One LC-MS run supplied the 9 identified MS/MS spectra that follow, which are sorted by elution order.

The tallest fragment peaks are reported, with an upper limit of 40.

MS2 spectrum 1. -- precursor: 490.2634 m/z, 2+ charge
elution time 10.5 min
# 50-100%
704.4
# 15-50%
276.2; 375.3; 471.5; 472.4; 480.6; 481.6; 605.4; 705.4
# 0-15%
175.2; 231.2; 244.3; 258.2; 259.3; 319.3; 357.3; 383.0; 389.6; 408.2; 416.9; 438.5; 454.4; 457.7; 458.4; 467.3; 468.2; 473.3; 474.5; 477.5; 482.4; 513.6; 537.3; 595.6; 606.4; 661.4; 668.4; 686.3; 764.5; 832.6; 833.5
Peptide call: FKVGNDATK
Reliability: 0.99
Marked peaks: 319.3 = y3, 605.4 = y6, 704.4 = y7, 832.6 = y8, 416.9 = y8++, 276.2 = b2, 375.3 = b3, 661.4 = b6, 833.5 = b8, 231.2 = y2-NH3, 686.3 = y7-H2O, 258.2 = b2-H2O, 357.3 = b3-H2O, 606.4 = y6 isotope, 705.4 = y7 isotope

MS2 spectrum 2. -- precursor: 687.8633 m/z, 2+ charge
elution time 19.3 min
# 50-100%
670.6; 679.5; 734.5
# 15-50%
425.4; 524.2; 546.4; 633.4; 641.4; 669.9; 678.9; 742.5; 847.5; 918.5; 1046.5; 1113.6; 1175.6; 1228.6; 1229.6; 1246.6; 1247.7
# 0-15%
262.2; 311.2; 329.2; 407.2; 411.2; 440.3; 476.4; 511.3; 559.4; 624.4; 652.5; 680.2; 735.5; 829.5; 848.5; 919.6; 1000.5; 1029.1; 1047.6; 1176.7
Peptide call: KAEQALTSGNLDK
Reliability: 0.99
Marked peaks: 262.2 = y2, 546.4 = y5, 633.4 = y6, 734.5 = y7, 847.5 = y8, 918.5 = y9, 1046.5 = y10, 1175.6 = y11, 1246.6 = y12, 329.2 = b3, 641.4 = b6, 742.5 = b7, 829.5 = b8, 1000.5 = b10, 1113.6 = b11, 1228.6 = b12, 311.2 = b3-H2O, 440.3 = b4-NH3, 511.3 = b5-NH3, 678.9 = precursor-H2O++, 735.5 = y7 isotope, 848.5 = y8 isotope, 919.6 = y9 isotope, 1047.6 = y10 isotope, 1176.7 = y11 isotope, 1247.7 = y12 isotope

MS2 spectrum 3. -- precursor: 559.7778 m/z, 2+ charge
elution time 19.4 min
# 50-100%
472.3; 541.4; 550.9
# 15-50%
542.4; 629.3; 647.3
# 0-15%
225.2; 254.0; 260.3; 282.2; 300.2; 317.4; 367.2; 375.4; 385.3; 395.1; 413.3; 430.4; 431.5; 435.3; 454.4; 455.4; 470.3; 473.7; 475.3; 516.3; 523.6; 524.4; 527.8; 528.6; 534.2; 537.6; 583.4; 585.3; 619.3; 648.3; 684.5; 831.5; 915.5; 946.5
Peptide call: ATDM[Oxidation]VIPGNGK
Reliability: 0.99
Marked peaks: 472.3 = y5, 585.3 = y6, 684.5 = y7, 473.7 = y9++, 524.4 = y10++, 534.2 = b5, 647.3 = b6, 915.5 = b9, 300.2 = y3-H2O, 516.3 = b5-H2O, 629.3 = b6-H2O, 260.3 = a3, 619.3 = a6, 550.9 = precursor-H2O++, 648.3 = b6 isotope

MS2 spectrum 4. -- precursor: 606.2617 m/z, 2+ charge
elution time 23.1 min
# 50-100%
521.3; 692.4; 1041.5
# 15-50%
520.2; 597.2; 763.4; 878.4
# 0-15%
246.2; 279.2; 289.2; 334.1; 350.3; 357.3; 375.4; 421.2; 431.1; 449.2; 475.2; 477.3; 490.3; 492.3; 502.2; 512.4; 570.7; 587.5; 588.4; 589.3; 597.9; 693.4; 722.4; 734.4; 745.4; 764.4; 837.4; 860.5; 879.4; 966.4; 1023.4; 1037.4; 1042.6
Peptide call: AVYDASDDEAR
Reliability: 0.99
Marked peaks: 246.2 = y2, 375.4 = y3, 490.3 = y4, 692.4 = y6, 763.4 = y7, 878.4 = y8, 1041.5 = y9, 521.3 = y9++, 334.1 = b3, 449.2 = b4, 520.2 = b5, 722.4 = b7, 837.4 = b8, 966.4 = b9, 1037.4 = b10, 357.3 = y3-H2O, 588.4 = y5-NH3, 745.4 = y7-H2O, 860.5 = y8-H2O, 1023.4 = y9-H2O, 512.4 = y9-H2O++, 502.2 = b5-H2O, 492.3 = a5, 597.2 = precursor-H2O++, 693.4 = y6 isotope, 764.4 = y7 isotope, 879.4 = y8 isotope, 1042.6 = y9 isotope

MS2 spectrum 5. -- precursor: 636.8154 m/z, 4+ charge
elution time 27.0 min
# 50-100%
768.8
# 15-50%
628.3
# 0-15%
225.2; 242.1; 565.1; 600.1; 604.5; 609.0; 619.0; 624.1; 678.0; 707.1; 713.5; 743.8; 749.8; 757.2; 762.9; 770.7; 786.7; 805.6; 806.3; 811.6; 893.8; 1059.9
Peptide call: IQGQSGGMTIGRTENPDQDKNAVK
Reliability: 0.90
Marked peaks: 678.0 = y19+++, 1059.9 = y20++, 707.1 = y20+++, 768.8 = y22+++, 242.1 = b2, 628.3 = b7

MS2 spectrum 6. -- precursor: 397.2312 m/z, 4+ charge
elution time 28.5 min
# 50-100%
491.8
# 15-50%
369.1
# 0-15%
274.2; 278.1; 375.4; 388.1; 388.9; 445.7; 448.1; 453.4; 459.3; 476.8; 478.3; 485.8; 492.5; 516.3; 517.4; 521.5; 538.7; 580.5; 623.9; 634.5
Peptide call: IPEKQQEVIAFRK
Reliability: 0.90
Marked peaks: 459.3 = y11+++, 491.8 = y12+++

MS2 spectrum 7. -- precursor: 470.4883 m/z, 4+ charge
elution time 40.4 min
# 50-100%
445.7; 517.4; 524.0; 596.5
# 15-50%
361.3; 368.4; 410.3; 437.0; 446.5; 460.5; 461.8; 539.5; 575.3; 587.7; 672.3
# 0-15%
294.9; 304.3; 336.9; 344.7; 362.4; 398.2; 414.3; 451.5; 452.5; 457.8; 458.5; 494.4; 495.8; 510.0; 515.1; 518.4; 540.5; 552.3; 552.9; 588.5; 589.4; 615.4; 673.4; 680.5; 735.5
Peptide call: LEGQFLNSYVHNSDKK
Reliability: 0.90
Marked peaks: 414.3 = y7++, 495.8 = y8++, 539.5 = y9++, 596.5 = y10++, 398.2 = y10+++, 575.3 = b5, 445.7 = b8++

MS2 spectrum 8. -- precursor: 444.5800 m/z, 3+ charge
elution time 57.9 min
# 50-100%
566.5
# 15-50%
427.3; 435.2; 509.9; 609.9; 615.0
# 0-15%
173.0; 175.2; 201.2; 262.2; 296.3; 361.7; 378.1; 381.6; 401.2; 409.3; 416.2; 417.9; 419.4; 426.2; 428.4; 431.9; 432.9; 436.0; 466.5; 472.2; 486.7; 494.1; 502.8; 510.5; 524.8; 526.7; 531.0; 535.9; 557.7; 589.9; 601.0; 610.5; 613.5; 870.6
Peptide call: LSLSGLLDRDSR
Reliability: 0.99
Marked peaks: 175.2 = y1, 262.2 = y2, 466.5 = y8++, 509.9 = y9++, 566.5 = y10++, 609.9 = y11++, 201.2 = b2, 401.2 = b4, 535.9 = b10++, 601.0 = y11-H2O++, 296.3 = b3-H2O

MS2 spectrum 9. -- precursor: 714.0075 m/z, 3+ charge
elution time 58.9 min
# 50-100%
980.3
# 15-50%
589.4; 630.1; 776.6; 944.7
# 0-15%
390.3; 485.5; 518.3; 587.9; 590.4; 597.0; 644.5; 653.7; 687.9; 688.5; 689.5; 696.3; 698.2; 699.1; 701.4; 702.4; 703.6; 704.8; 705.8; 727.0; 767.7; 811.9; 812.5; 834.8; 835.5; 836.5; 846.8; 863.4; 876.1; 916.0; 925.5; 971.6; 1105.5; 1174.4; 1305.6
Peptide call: YQGGLDSAAGGQSLFVAQHAY
Reliability: 0.99
Marked peaks: 390.3 = y3, 518.3 = y4, 589.4 = y5, 688.5 = y6, 835.5 = y7, 863.4 = b9, 1105.5 = b12, 597.0 = b13++, 1305.6 = b14, 653.7 = b14++, 727.0 = b15++, 776.6 = b16++, 876.1 = b18++, 944.7 = b19++, 980.3 = b20++, 916.0 = y19-H2O++, 587.9 = b13-H2O++, 644.5 = b14-H2O++, 811.9 = b17++ or y16++, 590.4 = y5 isotope, 836.5 = y7 isotope

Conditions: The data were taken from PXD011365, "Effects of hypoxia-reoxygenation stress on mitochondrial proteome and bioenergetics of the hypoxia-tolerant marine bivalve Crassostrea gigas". Species sampled: Magallana gigas. Sample conditions: material: gill mitochondria. The protease used was trypsin. The technique used to fragment the peptides was CID. MS2 resolution: low (0.5 m/z tolerance).